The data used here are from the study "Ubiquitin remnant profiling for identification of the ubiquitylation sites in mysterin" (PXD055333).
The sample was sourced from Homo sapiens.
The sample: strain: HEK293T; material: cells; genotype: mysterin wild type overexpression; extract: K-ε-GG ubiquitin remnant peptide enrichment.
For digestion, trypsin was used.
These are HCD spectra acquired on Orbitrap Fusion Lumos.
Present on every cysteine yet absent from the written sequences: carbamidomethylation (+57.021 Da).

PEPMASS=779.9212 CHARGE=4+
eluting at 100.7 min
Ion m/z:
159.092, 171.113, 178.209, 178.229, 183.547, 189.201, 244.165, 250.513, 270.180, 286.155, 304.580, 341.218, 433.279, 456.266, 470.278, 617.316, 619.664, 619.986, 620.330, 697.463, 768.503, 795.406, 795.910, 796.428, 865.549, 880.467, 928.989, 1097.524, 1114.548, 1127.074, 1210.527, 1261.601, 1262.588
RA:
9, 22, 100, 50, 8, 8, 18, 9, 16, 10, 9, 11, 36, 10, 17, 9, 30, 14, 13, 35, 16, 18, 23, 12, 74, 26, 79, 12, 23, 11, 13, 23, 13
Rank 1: VAVWILEK[+114.0429]YYHDFPVYNPALLNLPK (90%)
Mods: a diglycine remnant of ubiquitin on K8; Chemical formula: C152H222N34O37; Calculated mass: 3115.6535 Da; Error: +0.7 ppm; Intensity explained: 34%; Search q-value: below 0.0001; From protein: Vang-like protein 2 (VANGL2, Q9ULK5); Protein positions: 271-295; Protein's organism: Homo sapiens; Stretches of unproven order: V1-A2, I5-N17, L20-L23, P24-K25
Ions assigned: 159.092 is imm(W), 171.113 is b2+, 244.165 is y2+, 270.180 is b3+, 341.218 is internal-LLN, 433.279 is y8++, 456.266 is b4+, 470.278 is internal-AVWI, 697.463 is y6+, 768.503 is y7+, 865.549 is y8+